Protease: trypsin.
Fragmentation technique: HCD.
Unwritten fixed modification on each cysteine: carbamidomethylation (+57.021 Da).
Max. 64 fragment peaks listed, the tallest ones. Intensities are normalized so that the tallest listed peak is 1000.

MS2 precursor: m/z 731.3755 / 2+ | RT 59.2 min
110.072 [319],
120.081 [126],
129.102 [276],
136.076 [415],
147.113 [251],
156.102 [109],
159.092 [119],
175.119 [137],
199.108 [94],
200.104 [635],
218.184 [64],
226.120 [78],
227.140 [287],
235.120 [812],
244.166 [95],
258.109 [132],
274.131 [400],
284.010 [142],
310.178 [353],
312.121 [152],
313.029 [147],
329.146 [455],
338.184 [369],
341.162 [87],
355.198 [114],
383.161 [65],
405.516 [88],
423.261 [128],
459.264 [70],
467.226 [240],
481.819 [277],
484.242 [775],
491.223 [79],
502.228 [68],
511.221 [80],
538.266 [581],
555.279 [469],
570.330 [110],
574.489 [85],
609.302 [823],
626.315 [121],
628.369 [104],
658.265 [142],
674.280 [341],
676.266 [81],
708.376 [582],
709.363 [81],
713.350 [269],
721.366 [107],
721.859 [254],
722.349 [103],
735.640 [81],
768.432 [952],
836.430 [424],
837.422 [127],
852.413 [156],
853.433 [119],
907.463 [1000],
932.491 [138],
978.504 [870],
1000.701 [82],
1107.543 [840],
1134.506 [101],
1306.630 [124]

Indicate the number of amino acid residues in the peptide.
13 residues.

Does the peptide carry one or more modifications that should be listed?
Modified: yes (acetylation on the N-terminus).

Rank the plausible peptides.
[+42.0106]-LAQEAAQVAAEYR 99%

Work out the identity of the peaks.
[(175.12, "y1"), (338.18, "y2"), (467.23, "y3"), (538.27, "y4"), (609.30, "y5"), (708.38, "y6"), (836.43, "y7"), (907.46, "y8"), (978.50, "y9"), (1107.54, "y10"), (1306.63, "y12"), (156.10, "b1"), (227.14, "b2"), (355.20, "b3"), (484.24, "b4"), (555.28, "b5"), (626.32, "b6"), (200.10, "int AQ"), (258.11, "int QE"), (329.15, "int AQE"), (136.08, "imm Y")]

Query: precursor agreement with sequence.
Referenced to the computed m/z of 731.3703, the error is +7.2 ppm.

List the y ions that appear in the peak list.
y1, y2, y3, y4, y5, y6, y7, y8, y9, y10 and y12.

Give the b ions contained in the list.
b1, b2, b3, b4, b5 and b6.

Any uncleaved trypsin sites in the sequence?
Missed cleavages: none.